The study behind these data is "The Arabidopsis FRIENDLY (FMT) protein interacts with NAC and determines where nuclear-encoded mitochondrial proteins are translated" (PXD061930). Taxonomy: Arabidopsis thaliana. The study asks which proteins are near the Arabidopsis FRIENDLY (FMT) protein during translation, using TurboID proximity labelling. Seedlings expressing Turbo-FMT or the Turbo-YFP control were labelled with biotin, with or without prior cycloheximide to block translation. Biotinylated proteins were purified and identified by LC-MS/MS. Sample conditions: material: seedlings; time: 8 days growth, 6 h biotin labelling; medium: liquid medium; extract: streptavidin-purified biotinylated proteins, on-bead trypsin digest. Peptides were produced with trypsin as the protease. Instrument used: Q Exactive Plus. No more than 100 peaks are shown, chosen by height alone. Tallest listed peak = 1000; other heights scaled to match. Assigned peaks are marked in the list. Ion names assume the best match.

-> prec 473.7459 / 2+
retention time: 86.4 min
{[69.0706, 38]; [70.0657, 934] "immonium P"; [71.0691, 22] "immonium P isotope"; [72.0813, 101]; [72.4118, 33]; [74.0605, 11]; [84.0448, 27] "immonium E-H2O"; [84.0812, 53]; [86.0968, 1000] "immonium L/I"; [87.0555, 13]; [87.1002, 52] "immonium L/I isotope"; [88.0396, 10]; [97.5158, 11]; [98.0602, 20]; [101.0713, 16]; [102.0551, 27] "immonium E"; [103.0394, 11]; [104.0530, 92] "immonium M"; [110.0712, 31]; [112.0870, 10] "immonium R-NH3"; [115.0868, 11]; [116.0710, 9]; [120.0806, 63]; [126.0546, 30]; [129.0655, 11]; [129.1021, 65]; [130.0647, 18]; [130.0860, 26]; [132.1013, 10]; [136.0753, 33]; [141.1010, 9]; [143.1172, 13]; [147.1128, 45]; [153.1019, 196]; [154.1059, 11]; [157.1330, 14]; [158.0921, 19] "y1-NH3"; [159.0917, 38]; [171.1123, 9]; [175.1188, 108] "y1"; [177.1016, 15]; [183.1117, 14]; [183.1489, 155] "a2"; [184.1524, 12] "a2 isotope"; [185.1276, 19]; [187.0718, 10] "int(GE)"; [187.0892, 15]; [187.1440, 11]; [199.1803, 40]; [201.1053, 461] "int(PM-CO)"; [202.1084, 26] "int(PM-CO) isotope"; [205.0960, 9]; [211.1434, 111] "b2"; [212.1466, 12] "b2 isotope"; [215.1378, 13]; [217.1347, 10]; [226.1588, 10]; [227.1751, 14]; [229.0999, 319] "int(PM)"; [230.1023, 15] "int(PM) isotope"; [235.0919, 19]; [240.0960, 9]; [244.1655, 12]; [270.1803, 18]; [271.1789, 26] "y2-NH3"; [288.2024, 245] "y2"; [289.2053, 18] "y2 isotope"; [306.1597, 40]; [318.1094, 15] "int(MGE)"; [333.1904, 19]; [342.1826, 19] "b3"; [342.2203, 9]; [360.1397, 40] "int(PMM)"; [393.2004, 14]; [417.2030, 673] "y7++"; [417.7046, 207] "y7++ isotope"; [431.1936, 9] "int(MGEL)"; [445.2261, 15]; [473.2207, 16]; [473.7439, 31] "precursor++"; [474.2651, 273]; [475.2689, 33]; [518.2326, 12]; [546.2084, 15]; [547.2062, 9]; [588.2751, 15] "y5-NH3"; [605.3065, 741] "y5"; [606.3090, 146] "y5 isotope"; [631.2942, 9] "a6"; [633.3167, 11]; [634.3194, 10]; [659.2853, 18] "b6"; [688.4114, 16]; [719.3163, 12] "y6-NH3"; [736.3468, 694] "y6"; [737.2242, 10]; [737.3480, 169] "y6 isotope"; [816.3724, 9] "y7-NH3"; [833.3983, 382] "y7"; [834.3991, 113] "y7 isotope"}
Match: IPMMGELR
Confidence in the match: 0.95
Other candidates: -
Monoisotopic mass: 945.4776 Da | Share of listed intensity explained: 81% | Cleavages seen: 5 of 7 | Neutral mass: 945.477 Da | Order not fixed by the main ion series: M4-E6